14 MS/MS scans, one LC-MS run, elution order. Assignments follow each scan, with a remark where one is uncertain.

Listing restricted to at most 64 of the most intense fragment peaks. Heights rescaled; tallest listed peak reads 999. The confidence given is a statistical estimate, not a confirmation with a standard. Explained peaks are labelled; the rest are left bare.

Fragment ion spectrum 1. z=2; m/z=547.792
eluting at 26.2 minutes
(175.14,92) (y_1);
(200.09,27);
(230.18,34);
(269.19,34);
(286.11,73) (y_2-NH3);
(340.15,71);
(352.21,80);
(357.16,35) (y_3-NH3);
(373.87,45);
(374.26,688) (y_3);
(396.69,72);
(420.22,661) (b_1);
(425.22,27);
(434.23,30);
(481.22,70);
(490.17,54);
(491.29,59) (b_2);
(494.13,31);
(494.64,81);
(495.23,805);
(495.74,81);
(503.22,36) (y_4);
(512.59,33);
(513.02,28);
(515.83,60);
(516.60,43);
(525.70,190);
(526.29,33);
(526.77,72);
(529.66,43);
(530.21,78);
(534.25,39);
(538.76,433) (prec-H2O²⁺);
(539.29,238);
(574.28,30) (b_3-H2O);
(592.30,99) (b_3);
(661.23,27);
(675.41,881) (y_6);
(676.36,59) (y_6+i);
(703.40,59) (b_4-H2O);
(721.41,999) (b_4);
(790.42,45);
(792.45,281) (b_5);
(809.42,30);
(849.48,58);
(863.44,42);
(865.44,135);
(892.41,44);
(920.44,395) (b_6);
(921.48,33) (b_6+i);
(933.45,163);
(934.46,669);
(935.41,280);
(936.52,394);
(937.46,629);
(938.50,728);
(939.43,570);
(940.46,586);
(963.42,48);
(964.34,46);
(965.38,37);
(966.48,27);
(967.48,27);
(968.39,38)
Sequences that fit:
  (tmtpro)-DATEAQR: probable, 90%

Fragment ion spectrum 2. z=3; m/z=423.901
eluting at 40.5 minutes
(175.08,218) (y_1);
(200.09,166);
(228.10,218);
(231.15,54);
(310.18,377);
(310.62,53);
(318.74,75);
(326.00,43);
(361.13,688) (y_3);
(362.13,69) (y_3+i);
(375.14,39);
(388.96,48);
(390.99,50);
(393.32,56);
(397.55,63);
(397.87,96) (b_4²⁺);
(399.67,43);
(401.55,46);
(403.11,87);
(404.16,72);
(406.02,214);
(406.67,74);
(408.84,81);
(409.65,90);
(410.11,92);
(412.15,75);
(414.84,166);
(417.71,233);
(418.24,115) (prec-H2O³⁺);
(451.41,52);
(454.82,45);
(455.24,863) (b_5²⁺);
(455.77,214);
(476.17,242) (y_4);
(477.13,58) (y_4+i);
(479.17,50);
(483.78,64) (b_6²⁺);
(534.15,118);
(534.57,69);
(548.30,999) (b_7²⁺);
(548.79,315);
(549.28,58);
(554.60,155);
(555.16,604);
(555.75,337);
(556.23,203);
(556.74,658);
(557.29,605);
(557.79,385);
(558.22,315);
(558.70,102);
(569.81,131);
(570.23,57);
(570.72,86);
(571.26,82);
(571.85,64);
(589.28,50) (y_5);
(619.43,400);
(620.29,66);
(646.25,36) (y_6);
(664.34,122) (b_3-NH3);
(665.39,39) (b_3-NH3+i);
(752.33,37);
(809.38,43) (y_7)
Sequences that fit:
  (tmtpro)-RYGLDGER: probable, 95%

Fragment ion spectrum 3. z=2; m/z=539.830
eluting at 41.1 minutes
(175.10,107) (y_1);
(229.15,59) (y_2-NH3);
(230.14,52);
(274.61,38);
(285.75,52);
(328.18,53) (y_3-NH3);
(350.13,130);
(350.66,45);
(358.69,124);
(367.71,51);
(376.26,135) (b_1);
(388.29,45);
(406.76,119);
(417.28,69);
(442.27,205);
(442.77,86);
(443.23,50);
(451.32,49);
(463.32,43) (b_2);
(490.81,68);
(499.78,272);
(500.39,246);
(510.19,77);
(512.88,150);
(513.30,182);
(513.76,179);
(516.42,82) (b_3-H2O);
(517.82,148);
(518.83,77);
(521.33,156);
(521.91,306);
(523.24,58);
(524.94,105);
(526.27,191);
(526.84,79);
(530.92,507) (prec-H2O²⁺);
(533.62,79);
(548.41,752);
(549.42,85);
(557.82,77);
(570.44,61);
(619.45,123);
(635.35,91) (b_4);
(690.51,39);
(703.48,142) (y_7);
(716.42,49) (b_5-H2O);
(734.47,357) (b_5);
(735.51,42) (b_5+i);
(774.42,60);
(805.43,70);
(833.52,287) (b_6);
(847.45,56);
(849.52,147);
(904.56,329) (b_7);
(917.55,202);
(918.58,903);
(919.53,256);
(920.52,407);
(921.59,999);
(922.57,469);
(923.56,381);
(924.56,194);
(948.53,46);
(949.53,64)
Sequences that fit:
  (tmtpro)-ASATVVAR: probable, 90%

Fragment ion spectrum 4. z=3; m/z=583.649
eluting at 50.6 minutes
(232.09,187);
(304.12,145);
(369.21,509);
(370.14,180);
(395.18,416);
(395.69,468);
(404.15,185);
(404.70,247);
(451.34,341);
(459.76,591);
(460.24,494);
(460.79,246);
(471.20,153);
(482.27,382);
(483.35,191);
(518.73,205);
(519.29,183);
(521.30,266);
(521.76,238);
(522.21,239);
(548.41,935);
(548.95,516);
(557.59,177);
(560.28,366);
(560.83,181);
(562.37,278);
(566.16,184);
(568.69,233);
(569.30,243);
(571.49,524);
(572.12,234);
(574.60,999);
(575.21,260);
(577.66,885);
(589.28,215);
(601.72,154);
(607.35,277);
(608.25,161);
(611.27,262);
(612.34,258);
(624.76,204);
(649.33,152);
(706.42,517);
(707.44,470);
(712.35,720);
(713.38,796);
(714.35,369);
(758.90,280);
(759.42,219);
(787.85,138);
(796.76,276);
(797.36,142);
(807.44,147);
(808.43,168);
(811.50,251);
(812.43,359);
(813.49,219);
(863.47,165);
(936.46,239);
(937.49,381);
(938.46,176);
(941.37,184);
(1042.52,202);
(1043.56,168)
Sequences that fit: not identified

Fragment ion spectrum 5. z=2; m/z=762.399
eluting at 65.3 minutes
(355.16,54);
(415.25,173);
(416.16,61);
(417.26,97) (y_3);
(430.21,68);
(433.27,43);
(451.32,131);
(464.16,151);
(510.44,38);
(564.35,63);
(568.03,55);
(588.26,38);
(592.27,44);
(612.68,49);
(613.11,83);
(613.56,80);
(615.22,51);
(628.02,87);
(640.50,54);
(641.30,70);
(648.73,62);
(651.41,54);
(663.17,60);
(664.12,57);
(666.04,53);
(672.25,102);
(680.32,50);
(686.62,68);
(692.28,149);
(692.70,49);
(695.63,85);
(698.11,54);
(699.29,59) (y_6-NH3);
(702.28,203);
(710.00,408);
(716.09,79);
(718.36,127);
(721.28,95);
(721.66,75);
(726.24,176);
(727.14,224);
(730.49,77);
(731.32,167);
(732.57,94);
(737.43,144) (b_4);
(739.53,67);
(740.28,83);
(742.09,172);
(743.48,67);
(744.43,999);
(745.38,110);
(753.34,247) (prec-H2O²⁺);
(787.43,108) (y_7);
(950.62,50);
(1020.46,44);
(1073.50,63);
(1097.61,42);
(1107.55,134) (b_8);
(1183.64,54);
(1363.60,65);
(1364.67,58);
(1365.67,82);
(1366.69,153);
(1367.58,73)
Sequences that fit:
  (tmtpro)-TESDALADLER: unlikely, 35%

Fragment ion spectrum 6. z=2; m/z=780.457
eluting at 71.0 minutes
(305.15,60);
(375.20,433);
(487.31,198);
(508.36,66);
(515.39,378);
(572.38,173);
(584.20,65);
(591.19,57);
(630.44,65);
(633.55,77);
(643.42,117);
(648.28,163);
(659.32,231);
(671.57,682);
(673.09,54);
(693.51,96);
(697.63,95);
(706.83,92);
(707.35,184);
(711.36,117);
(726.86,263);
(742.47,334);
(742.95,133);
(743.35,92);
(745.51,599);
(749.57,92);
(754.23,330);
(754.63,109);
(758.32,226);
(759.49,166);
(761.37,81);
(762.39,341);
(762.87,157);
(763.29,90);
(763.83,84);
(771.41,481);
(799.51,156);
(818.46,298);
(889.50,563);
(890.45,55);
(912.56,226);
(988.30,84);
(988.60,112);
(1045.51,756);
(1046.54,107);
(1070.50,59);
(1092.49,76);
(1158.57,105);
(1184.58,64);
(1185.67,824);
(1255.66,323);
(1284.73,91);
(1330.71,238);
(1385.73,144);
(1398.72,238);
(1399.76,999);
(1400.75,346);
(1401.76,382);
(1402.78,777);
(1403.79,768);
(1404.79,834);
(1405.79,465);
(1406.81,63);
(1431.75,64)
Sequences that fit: no peptide assigned

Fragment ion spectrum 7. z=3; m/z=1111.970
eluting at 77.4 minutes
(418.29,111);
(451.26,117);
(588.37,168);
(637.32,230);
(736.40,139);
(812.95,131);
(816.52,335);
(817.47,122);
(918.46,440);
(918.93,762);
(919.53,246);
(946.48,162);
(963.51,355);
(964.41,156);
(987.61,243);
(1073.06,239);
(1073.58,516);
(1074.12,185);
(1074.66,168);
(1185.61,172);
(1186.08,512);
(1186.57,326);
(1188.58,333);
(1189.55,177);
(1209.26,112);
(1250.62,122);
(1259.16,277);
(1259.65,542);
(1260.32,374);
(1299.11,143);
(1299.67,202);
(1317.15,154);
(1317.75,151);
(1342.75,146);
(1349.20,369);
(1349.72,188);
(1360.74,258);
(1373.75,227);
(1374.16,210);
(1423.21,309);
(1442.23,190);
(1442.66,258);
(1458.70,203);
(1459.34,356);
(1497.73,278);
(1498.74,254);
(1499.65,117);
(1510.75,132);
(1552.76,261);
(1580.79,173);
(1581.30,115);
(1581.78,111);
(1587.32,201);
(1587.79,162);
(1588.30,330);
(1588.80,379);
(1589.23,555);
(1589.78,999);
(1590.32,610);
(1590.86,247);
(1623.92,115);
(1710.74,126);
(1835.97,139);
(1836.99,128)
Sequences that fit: no peptide assigned

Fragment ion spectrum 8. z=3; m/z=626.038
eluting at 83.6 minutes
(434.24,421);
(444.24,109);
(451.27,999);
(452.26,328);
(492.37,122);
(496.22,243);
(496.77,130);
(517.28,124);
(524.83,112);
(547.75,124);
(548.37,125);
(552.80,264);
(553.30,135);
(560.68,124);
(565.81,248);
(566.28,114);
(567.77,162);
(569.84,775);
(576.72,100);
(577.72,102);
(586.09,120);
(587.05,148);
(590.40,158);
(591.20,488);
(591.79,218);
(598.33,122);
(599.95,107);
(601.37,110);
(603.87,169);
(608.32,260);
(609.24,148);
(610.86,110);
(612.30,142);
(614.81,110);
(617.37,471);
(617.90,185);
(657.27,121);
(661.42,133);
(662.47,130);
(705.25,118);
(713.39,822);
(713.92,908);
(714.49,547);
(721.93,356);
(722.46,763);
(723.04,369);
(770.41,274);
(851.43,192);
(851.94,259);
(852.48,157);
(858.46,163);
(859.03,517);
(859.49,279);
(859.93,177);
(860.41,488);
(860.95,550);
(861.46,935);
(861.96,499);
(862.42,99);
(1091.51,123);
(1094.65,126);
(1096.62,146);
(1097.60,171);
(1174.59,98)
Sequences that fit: unassigned

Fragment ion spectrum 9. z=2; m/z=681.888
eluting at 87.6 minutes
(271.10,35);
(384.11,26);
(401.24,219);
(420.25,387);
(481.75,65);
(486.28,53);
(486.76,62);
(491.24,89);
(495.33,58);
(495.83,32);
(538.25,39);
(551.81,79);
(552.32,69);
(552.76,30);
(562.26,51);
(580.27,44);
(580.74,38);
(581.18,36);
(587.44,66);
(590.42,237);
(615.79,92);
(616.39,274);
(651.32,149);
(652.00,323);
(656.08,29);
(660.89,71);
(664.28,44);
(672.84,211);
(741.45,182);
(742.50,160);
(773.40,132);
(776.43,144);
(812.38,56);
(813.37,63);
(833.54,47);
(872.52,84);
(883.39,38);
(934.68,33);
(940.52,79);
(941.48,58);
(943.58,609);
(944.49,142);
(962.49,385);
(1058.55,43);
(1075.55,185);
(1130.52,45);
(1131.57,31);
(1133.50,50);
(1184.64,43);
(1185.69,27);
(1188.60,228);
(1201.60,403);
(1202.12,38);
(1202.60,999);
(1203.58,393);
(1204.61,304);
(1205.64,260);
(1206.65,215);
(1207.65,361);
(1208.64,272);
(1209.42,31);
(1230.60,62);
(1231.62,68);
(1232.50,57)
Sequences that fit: unassigned

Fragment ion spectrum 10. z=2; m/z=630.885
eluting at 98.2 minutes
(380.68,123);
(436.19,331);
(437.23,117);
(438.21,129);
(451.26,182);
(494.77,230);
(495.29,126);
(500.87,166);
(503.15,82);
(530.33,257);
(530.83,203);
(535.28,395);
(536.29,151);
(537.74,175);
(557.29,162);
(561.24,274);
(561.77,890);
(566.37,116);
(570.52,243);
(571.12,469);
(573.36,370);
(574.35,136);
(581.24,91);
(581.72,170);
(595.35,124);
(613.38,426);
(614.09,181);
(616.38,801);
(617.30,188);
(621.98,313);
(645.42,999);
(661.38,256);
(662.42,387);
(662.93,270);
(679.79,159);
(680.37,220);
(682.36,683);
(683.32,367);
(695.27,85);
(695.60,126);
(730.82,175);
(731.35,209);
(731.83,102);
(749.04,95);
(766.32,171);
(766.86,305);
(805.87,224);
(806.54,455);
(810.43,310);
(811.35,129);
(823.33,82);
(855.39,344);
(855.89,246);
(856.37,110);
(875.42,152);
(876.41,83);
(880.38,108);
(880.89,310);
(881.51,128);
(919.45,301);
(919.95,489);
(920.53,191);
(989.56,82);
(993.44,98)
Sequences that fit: none found

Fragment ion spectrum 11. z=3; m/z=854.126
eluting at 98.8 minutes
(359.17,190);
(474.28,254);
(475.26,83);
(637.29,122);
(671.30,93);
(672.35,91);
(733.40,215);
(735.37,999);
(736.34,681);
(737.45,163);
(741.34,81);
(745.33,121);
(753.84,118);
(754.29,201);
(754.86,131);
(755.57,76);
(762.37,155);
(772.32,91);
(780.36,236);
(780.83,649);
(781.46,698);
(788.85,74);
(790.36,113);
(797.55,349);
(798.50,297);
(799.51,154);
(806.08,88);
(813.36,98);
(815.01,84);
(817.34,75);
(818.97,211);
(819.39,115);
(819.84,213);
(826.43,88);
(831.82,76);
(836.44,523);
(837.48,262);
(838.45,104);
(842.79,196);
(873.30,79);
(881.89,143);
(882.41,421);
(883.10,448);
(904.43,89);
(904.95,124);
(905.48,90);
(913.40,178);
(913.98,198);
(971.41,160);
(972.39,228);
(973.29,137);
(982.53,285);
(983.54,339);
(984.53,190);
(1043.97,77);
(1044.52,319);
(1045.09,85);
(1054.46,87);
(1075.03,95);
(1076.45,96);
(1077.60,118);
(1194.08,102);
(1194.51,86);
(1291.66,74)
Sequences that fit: no peptide assigned

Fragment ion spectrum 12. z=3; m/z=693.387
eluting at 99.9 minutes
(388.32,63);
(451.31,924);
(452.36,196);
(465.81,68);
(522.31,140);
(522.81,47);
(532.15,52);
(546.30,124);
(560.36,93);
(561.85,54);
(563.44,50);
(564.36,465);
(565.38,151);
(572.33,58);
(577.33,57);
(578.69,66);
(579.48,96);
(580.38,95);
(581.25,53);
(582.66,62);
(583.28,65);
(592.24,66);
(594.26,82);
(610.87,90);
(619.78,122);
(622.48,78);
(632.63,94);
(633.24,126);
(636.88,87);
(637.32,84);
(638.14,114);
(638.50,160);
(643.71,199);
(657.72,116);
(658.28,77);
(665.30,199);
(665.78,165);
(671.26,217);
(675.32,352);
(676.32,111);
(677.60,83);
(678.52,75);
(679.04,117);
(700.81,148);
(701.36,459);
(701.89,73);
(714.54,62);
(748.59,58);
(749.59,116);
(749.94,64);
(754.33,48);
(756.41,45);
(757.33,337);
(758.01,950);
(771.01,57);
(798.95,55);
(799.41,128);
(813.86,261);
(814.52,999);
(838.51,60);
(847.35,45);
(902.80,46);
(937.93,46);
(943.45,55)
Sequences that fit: unknown

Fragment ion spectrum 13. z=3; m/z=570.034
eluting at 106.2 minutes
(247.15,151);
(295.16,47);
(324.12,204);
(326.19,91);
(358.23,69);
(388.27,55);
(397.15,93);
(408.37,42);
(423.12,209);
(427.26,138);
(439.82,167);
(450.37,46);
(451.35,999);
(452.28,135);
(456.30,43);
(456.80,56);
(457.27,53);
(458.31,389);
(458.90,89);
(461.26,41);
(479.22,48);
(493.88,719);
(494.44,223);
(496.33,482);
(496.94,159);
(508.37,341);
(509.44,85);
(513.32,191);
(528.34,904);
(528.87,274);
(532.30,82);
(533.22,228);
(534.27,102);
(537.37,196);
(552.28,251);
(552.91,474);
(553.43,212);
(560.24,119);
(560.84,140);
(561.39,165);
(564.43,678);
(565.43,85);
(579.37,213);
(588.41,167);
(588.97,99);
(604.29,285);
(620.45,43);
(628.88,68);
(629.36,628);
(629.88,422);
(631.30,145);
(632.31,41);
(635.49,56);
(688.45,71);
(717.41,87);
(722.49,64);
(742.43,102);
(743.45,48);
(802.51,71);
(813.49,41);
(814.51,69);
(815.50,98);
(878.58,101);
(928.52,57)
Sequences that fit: no confident match

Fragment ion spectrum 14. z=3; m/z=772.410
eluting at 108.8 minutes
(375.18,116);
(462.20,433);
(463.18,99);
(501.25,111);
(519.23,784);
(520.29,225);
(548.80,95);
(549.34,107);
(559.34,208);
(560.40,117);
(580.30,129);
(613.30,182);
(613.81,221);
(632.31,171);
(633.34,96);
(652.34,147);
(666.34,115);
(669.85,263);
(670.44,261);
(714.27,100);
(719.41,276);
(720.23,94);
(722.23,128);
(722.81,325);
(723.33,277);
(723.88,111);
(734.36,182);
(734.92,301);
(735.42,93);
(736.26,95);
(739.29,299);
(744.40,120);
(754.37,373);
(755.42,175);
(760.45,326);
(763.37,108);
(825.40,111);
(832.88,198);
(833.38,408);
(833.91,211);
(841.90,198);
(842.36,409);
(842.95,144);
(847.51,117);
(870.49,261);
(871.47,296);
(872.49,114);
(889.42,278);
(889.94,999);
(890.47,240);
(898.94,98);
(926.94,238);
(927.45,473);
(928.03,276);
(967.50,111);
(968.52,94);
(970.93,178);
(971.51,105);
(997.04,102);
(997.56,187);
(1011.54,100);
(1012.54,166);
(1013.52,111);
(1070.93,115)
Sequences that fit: no reliable match

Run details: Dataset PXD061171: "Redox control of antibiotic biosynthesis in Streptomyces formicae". The sample derives from Streptomyces formicae. Peptides were produced with trypsin as the protease. Fragmentation by CID; spectra measured on Orbitrap Eclipse. Fragment tolerance: 0.5 m/z.